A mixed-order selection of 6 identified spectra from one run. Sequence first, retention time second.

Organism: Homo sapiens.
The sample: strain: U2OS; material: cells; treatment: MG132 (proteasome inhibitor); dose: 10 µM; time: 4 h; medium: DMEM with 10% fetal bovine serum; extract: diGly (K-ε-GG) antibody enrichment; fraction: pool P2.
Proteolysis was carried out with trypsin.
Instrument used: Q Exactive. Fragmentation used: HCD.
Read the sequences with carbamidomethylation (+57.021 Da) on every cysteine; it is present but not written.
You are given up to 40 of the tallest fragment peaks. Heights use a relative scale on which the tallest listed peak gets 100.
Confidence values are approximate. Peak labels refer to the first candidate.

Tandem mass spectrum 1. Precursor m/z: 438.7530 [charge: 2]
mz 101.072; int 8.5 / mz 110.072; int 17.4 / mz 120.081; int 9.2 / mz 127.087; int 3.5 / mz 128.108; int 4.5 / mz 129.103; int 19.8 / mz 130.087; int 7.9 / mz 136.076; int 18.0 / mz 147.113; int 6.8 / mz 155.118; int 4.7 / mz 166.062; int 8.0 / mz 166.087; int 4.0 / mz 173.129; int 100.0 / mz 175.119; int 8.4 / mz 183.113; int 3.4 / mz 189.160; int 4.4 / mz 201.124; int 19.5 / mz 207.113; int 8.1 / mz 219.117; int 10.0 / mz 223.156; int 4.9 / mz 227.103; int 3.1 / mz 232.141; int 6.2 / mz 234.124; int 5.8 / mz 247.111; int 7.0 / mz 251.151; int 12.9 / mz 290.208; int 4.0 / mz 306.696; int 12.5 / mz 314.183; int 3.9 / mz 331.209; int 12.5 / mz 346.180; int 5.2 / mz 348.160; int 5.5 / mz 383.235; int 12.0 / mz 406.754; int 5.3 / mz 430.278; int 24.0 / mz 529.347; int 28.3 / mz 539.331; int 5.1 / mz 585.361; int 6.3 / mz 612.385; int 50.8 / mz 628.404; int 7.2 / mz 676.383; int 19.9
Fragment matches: a2 173.129 | y1 175.119 | b2-H2O 183.113 | b2 201.124 | internal VM(+15.99)-CO 219.117 | y2 232.141 | internal VM(+15.99) 247.111 | y3-NH3 314.183 | y3 331.209 | internal VM(+15.99)V 346.180 | b3 348.160 | prec-CH4SO 2+ 406.754 | y4 430.278 | y5 529.347 | y6-CH4SO 612.385 | y6 676.383
Candidate sequences:
1. TVM(+15.99)VVVGR | 99%
Recorded at 36.1 min

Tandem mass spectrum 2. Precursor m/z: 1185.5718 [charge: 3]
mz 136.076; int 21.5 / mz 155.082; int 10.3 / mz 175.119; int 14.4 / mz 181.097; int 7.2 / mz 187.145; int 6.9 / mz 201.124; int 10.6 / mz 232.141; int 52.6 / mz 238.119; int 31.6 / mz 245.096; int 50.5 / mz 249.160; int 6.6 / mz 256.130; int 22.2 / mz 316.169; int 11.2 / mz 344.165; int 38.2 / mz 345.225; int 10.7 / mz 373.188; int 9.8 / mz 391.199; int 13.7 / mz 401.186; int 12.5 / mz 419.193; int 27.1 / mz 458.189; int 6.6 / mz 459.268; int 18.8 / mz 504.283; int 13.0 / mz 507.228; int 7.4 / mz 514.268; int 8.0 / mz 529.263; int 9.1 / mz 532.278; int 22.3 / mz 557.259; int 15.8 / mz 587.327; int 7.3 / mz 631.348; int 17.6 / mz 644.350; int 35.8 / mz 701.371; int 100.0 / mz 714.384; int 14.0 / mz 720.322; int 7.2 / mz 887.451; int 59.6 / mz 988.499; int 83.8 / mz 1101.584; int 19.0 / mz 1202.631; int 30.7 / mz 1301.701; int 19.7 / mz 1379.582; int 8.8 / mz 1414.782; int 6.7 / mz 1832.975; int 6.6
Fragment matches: imm Y 136.076 | internal PG 155.082 | y1 175.119 | a2 201.124 | y2 232.141 | internal PGT-H2O 238.119 | internal PM(+15.99) 245.096 | internal PGT 256.130 | internal PM(+15.99)V 344.165 | y3 345.225 | internal M(+15.99)VPG 401.186 | internal PGTY 419.193 | b5 458.189 | y4 459.268 | internal YPM(+15.99)V 507.228 | a6 529.263 | internal PGTYI 532.278 | b6 557.259 | y5 587.327 | internal PGTYIV 631.348 | y6 644.350 | y7 701.371 | b7 720.322 | y8 887.451 | y9 988.499 | y10 1101.584 | y11 1202.631 | y12 1301.701 | b12 1379.582 | y13 1414.782 | y17 1832.975
Candidate sequences:
1. DLGDGVYGFEYYPM(+15.99)VPGTYIVTITWGGQNIGR | 99%
Recorded at 108.0 min

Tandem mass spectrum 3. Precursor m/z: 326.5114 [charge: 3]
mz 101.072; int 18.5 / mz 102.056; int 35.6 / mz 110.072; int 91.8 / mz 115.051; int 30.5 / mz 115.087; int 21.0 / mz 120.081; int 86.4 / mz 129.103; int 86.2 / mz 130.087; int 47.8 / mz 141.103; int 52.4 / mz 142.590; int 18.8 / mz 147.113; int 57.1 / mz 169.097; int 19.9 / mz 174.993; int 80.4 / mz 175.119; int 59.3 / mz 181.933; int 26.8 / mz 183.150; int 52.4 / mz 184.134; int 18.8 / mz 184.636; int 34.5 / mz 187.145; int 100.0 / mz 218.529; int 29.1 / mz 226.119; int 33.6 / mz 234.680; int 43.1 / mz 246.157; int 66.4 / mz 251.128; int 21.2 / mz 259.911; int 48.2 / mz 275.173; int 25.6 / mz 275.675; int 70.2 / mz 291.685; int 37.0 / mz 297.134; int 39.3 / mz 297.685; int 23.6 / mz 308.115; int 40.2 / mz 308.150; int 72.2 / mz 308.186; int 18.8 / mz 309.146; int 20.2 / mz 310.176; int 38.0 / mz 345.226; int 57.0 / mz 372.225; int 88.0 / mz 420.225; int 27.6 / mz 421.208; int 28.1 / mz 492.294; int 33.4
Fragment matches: imm E 102.056 | imm F 120.081 | y1 175.119 | y2 246.157 | b4-H2O 2+ 308.150 | y3 345.226 | y4 492.294
Candidate sequences:
1. NK(+114.04)EFVAR | 95%
Recorded at 16.5 min

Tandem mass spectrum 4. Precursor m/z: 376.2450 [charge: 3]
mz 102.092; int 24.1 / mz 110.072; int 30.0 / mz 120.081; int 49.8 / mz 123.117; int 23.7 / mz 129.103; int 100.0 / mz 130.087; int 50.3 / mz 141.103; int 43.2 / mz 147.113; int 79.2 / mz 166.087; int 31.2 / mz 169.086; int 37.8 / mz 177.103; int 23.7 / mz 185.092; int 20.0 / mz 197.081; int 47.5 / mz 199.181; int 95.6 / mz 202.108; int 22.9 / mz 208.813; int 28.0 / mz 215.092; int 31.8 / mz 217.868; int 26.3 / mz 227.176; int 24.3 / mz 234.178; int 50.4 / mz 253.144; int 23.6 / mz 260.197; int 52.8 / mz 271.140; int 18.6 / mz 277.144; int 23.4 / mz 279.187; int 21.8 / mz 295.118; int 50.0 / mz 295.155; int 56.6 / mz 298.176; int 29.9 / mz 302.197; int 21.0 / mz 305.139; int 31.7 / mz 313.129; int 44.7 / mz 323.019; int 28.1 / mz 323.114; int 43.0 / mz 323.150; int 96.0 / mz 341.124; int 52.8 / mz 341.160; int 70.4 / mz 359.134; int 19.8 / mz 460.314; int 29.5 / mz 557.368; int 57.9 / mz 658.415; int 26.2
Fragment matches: y1-H2O 129.103 | y1-NH3 130.087 | y1 147.113 | a2 199.181 | b2 227.176 | y2 260.197 | y5 2+ 279.187 | internal PSI 298.176 | y4 460.314 | y5 557.368 | y6 658.415
Candidate sequences:
1. ILK(+114.04)TPSILK | 99%
Recorded at 53.1 min

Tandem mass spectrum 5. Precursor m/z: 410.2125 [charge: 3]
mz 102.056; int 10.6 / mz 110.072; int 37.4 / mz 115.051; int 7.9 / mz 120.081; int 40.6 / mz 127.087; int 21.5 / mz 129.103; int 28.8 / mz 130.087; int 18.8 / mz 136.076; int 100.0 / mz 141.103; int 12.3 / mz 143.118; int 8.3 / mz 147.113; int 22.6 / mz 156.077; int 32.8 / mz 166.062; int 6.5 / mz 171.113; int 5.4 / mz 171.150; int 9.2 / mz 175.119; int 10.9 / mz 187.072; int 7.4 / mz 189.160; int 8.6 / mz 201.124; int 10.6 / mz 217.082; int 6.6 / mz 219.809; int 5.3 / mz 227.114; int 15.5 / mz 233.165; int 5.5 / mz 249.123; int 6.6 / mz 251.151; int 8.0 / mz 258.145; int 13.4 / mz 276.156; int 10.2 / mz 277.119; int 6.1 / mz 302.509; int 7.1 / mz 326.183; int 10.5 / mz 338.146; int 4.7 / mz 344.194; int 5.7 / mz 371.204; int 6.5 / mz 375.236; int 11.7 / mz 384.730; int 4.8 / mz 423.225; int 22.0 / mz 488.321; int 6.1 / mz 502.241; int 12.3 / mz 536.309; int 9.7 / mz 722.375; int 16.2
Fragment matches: imm E 102.056 | imm F 120.081 | y1-H2O 129.103 | y1-NH3 130.087 | imm Y 136.076 | y1 147.113 | internal GE 187.072 | internal FE-CO 249.123 | y2-H2O 258.145 | y2 276.156 | internal FE 277.119 | b2-H2O 326.183 | b2 344.194 | y3 423.225 | y4 536.309 | y6 722.375
Candidate sequences:
1. K(+114.04)TYGEIFEK | 99%
Recorded at 37.5 min

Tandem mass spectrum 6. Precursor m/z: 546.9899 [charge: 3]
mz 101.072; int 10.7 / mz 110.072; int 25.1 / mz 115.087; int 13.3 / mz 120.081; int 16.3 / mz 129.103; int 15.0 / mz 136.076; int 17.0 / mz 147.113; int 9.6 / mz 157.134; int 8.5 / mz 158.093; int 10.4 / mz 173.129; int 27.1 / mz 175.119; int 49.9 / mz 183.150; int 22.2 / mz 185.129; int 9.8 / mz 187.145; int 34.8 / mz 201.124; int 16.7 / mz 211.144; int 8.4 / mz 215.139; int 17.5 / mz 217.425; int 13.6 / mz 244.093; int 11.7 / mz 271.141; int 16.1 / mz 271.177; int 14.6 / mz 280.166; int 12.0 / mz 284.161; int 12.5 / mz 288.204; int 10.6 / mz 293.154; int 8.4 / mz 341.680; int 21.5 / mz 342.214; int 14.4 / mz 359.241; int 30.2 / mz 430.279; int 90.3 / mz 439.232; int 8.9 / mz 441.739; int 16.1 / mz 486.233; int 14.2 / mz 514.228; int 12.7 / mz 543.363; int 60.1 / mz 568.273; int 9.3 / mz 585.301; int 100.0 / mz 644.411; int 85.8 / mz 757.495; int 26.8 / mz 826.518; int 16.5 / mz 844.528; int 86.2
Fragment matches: imm Q 101.072 | internal LA-CO 157.134 | y1-NH3 158.093 | internal LS-CO 173.129 | y1 175.119 | internal PL-CO 183.150 | internal LA 185.129 | internal LT-CO 187.145 | internal LS 201.124 | internal PL 211.144 | internal LT 215.139 | internal DQ 244.093 | y2-NH3 271.177 | y2 288.204 | b4 2+ 293.154 | b5 2+ 341.680 | b2 342.214 | y3 359.241 | y4 430.279 | b3-H2O 439.232 | b7 2+ 441.739 | internal K(+114.04)DQ 486.233 | y5 543.363 | b4-NH3 568.273 | b4 585.301 | y6 644.411 | y7 757.495 | y8-H2O 826.518 | y8 844.528
Candidate sequences:
1. VK(+114.04)DQPLSLTLAALR | 99%
Recorded at 76.0 min